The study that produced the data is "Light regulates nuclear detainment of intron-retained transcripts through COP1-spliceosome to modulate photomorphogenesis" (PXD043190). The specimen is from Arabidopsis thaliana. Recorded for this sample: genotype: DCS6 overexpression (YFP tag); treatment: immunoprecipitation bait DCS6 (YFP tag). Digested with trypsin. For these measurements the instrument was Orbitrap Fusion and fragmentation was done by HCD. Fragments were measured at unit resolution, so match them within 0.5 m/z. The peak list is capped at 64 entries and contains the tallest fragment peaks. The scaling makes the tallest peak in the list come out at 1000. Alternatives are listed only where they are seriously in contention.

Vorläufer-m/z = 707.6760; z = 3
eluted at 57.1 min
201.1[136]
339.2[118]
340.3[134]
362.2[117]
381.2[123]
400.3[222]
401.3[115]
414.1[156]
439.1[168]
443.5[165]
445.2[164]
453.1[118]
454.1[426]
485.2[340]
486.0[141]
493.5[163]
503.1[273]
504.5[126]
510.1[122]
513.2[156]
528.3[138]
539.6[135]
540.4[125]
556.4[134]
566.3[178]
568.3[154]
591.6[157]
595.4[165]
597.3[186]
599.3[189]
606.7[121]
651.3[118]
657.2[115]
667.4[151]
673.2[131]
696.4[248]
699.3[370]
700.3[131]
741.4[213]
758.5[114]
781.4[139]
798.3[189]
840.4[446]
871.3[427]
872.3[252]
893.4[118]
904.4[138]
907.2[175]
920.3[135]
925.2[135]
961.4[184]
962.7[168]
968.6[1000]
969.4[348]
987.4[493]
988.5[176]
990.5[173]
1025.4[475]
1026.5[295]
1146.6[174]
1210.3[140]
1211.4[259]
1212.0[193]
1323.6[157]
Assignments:
m/z 381.2: y3
m/z 510.1: y4
m/z 673.2: y5
m/z 871.3: y7
m/z 1025.4: y9
m/z 1323.6: y12
m/z 961.4: y18^2+
m/z 400.3: b4
m/z 513.2: b5
m/z 699.3: b7
m/z 798.3: b8
m/z 781.4: b8-NH3
m/z 893.4: b9-H2O
m/z 568.3: b12-H2O^2+ or y10-H2O^2+
m/z 968.6: y8 or b10
m/z 700.3: b7 iso1
m/z 872.3: y7 iso1
m/z 1026.5: y9 iso1
Candidates: {"AQAEIDAVLGQGPPTYESM(+15.99)K": "99%"}
PTMs: oxidation on M19 | Chemical formula: C91H145N23O33S | Precursor error: -1.6 ppm | Explained intensity: 35% | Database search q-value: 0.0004 | Residues the ladder does not order: A1-Q2, A3-E4, D6-A7, L9-Q11, G12-P13, P14-T15, S18-K20